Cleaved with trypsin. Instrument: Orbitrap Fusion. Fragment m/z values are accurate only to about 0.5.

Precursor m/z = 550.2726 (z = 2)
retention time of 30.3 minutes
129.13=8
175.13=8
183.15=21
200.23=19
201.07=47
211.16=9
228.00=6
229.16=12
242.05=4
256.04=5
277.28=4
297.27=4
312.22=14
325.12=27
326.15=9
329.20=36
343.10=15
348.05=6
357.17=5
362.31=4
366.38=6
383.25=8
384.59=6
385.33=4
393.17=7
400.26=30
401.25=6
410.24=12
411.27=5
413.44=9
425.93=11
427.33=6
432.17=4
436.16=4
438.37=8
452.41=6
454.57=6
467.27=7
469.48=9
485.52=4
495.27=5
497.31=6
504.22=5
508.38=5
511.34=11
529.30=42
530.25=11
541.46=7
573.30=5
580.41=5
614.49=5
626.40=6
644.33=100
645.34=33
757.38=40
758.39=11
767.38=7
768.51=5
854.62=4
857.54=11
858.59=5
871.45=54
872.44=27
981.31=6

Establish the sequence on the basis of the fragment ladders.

The precursor has m/z 550.2726 and charge 2+, which gives a neutral mass of 1098.531 Da.

The y series is read from the C-terminus and starts from water plus a proton (19.018):
y1 175.13: +156.11 = R
y3 329.20: +154.07 = maybe G + P; order not shown
y4 400.26: +71.06 = A
y5 529.30: +129.04 = E
y6 644.33: +115.03 = D
y7 757.38: +113.05 = L/I
y8 871.45: +114.07 = N
Last y ion to MH+: 228.09 = maybe D + L/I, or E + V, or M + P, or N + N; order not shown

b series (read from the N-terminus; start 1.007, a proton):
b2 229.16: +228.15 = maybe D + L/I, or E + V, or M + P, or N + N; order not shown
b3 343.10: +113.94 = N

So far the sequence reads (228.15 Da)NLDEA(154.07 Da)R, with masses in place of the unread parts. Leu and Ile weigh the same, so both are written L.

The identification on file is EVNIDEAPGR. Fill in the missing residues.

The gap of 228.15 is EV, calculated 228.111.
The gap of 154.07 is PG, calculated 154.074.
Peptide mass: 1098.531 Da (calculated).

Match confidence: 99%
Fragment matches:
* 644.33 = y6
* 871.45 = y8
* 201.07 = a2
* 529.30 = y5
* 757.38 = y7
* 329.20 = y3
* 645.34 = y6 isotope
* 400.26 = y4
* 325.12 = b3-18
* 872.44 = y8 isotope
* 343.10 = b3
* 312.22 = y3-17
* 229.16 = b2
* 530.25 = y5 isotope
* 758.39 = y7 isotope
* 511.34 = y5-18
* 211.16 = b2-18
* 383.25 = y4-17
* 438.37 = b4-18
* 175.13 = y1
* 541.46 = precursor-18^2+
* 626.40 = y6-18
* 401.25 = y4 isotope